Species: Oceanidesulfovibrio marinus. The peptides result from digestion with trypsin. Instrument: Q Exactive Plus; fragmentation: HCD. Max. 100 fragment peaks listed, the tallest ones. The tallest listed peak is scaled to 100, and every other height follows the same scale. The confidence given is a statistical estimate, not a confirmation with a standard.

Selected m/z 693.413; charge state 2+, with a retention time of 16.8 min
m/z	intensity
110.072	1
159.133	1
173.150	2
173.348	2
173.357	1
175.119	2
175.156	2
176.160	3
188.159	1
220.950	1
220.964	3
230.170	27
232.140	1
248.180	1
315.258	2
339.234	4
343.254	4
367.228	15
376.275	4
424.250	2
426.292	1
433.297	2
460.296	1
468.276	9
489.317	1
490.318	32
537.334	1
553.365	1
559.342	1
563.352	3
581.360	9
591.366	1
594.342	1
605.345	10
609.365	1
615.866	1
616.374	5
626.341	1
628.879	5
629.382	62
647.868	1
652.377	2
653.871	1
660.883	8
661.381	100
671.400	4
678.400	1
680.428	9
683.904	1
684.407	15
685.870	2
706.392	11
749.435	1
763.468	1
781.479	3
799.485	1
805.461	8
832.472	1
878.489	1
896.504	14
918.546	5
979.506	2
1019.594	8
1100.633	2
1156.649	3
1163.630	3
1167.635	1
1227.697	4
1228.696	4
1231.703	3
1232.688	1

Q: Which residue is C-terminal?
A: K, that is, lysine.

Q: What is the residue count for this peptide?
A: Peptide length = 9 residues.

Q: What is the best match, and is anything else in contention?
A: [TMT6plex]-HTIVTN[Deamidated]GGK[TMT6plex]
Confidence in the match: 0.99

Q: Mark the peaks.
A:
m/z 110.072: imm. H
m/z 230.170: tag ion
m/z 339.234: a1
m/z 367.228: b1
m/z 376.275: y1
m/z 433.297: y2
m/z 468.276: b2
m/z 490.318: y3
m/z 553.365: a3
m/z 563.352: b3-H2O
m/z 581.360: b3
m/z 605.345: y4
m/z 680.428: b4
m/z 684.407: parent-H2O(2+)
m/z 706.392: y5
m/z 763.468: b5-H2O
m/z 781.479: b5
m/z 805.461: y6
m/z 878.489: b6-H2O
m/z 896.504: b6
m/z 918.546: y7
m/z 1019.594: y8